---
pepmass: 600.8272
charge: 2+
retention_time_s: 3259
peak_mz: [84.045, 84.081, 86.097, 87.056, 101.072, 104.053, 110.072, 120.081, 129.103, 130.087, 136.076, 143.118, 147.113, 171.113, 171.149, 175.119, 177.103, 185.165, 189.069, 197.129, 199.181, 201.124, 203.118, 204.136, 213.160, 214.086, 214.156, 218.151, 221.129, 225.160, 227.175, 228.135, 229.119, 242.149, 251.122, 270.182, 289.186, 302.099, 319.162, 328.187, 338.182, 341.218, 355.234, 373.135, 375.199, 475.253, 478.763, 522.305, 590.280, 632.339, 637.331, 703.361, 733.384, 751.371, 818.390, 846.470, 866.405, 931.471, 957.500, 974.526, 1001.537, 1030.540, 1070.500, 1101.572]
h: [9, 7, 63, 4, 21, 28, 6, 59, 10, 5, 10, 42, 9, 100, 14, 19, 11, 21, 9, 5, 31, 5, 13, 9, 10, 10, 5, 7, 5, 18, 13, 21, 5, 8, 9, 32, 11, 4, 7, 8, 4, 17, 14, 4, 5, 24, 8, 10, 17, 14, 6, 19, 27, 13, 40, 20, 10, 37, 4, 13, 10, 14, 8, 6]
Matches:
- VAVLDIDGEAAK - 99%
Molecular formula: C52H89N13O19
Share of listed intensity explained: 50%
Protein match: Short-chain dehydrogenase/reductase SDR (Pden_1255, A1B1G6)
Protein positions: 32-43
Measured neutral mass: 1199.640 Da
Peak assignments: 84.05: imm(E-H2O); 84.08: imm(K-NH3); 86.10: imm(L/I); 129.10: y1-H2O; 130.09: y1-NH3; 143.12: a2; 147.11: y1; 171.11: b2; 185.17: int(VL-CO); 201.12: y2-NH3; 213.16: int(VL); 218.15: y2; 229.12: int(LD); 270.18: b3; 289.19: y3; 302.10: int(DGE); 328.19: int(VLD); 373.14: int(DGEA); 475.25: y5; 590.28: y6; 703.36: y7; 818.39: y8; 931.47: y9; 1030.54: y10; 1101.57: y11
Likely interfering peptide: LIQLTGTVAER (2+, m/z 600.85): 175.12: y1; 227.18: b2; 355.23: b3; 375.20: y3; 632.34: y6; 733.38: y7; 846.47: y8; 974.53: y9

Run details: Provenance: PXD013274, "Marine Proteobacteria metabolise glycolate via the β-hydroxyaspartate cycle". The sample was taken from Paracoccus denitrificans PD1222. The sample: strain: PD1222; material: cells; time: mid-exponential phase; extract: SDS lysate, tryptic peptides (SP3). Proteolysis was carried out with trypsin. Which instrument? Q Exactive.